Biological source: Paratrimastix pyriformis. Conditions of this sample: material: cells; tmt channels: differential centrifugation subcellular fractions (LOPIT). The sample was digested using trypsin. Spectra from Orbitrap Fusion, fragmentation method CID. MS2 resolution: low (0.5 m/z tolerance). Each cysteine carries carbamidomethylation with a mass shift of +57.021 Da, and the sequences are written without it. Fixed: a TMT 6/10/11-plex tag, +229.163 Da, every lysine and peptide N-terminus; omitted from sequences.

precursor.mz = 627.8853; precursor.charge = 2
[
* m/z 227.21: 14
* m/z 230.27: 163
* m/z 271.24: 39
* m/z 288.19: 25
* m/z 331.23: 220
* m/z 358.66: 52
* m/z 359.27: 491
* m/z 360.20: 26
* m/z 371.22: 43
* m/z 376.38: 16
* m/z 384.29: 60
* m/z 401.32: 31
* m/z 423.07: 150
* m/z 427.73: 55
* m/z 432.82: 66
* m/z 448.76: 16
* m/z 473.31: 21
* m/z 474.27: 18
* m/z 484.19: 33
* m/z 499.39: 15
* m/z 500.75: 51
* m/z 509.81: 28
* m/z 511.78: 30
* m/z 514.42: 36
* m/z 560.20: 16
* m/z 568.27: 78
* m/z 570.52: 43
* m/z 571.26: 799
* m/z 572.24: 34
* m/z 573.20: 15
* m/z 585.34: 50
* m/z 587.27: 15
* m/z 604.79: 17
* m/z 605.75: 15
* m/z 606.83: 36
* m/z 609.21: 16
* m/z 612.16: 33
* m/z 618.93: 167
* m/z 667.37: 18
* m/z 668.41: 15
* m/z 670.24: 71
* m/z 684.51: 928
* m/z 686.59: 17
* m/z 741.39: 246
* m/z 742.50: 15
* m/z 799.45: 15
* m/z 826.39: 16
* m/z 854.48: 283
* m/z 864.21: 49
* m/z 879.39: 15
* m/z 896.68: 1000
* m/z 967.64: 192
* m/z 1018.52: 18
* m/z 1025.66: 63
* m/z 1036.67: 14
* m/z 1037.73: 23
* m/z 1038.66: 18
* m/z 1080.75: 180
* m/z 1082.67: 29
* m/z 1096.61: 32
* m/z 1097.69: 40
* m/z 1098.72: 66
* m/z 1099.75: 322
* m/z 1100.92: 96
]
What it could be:
1. LLDLPEGLR (0.95)
Monoisotopic mass: 1253.7546 Da
Precursor error: +1.1 ppm
Share of listed intensity explained: 35%
Cleavages seen: 4 of 8
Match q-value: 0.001
Residues the ladder does not order: L1-D3, P5-G7
Peak assignments:
  271.24 y2-NH3
  288.19 y2
  571.26 y5
  572.24 y5 isotope
  618.93 parent-H2O^2+
  684.51 y6
  967.64 b7
  1080.75 b8